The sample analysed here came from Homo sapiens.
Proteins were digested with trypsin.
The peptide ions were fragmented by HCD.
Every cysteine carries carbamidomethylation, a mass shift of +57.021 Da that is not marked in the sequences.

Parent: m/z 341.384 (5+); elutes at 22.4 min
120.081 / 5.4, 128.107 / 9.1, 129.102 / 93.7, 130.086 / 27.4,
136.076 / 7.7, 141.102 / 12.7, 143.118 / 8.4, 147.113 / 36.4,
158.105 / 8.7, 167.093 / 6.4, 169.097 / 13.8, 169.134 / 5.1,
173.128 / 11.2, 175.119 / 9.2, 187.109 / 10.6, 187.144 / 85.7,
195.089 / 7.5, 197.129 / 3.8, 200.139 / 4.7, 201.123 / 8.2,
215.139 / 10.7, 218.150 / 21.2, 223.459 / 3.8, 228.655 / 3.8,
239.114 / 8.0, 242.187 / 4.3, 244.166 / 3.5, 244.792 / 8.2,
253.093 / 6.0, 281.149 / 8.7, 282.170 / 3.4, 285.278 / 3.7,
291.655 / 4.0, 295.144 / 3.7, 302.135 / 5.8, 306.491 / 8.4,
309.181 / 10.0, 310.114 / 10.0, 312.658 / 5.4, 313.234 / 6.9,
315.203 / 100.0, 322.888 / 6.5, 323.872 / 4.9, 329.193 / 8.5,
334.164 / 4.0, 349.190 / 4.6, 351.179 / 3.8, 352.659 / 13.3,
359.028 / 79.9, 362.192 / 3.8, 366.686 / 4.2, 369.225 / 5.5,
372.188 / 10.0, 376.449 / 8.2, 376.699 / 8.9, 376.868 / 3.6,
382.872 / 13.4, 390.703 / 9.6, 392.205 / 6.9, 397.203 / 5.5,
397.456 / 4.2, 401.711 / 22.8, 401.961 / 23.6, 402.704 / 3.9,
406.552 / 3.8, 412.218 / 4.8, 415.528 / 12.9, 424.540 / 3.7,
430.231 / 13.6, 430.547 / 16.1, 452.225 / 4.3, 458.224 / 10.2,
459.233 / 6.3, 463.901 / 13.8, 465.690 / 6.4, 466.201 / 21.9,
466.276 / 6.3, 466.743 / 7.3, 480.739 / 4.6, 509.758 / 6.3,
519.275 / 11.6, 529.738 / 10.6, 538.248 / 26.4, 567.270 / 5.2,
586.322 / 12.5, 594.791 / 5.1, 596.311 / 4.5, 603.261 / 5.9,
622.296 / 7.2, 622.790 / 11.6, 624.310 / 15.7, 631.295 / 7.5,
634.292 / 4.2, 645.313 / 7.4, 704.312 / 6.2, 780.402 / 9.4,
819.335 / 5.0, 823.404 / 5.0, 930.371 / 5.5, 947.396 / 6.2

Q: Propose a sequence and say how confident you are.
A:
1. VTLKQDTHGVGHDPAK 0.99

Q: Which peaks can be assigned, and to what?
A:
129.102	y1-H2O
130.086	y1-NH3
147.113	y1
158.105	y3++
173.128	a2
200.139	y2-H2O
201.123	b2
218.150	y2
306.491	y9+++
310.114	GHD internal
312.658	y6++
315.203	y3
351.179	HGVG internal
362.192	y7++
372.188	KQD internal
390.703	y8++
412.218	y4-H2O
430.231	y4
459.233	y9++
463.901	y13+++
509.758	y10++
567.270	y11++
622.296	y12-H2O++
622.790	y12-NH3++
624.310	y6
631.295	y12++
780.402	y8

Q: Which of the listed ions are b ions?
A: b2.

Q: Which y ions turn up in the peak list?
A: y1, y2, y3, y4, y6, y7, y8, y9, y10, y11, y12 and y13.